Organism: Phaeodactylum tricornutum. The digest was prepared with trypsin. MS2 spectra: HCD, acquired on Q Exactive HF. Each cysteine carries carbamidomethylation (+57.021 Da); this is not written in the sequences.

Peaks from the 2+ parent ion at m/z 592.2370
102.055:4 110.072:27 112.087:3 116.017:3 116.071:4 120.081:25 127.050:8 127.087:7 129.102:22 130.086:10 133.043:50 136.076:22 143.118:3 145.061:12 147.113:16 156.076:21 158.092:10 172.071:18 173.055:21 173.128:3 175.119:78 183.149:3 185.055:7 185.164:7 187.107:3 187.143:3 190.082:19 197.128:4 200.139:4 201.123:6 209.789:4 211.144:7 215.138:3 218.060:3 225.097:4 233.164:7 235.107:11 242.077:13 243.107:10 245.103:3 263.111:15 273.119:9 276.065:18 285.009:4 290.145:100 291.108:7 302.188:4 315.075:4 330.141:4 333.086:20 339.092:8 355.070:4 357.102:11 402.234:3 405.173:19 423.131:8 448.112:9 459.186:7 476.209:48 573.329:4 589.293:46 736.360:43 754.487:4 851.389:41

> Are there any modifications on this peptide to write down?
Nope.

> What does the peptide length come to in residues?
Peptide length = 10 residues.

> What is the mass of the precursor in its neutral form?
By the relation M = (m/z − 1.00728) × 2, M is 1182.459 Da.

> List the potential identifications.
DGCDFIADDR, firm

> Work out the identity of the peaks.
- 290.145: y2
- 175.119: y1
- 133.043: C(cam) immonium
- 476.209: y4
- 589.293: y5
- 736.360: y6
- 851.389: y7
- 120.081: F immonium
- 173.055: b2
- 333.086: b3
- 405.173: y3
- 276.065: internal CD
- 145.061: a2
- 158.092: y1-17
- 448.112: b4
- 273.119: y2-17
- 423.131: internal CDF
- 459.186: y4-17
- 315.075: b3-18
- 112.087: R-17 immonium
- 218.060: internal GC

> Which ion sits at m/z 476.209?
At m/z 476.209: y4, corresponding to the last 4 residues (ADDR), charge 1+.

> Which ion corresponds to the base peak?
The peak at m/z 290.145 belongs to y2, i.e. the last 2 residues (DR), charge 1+.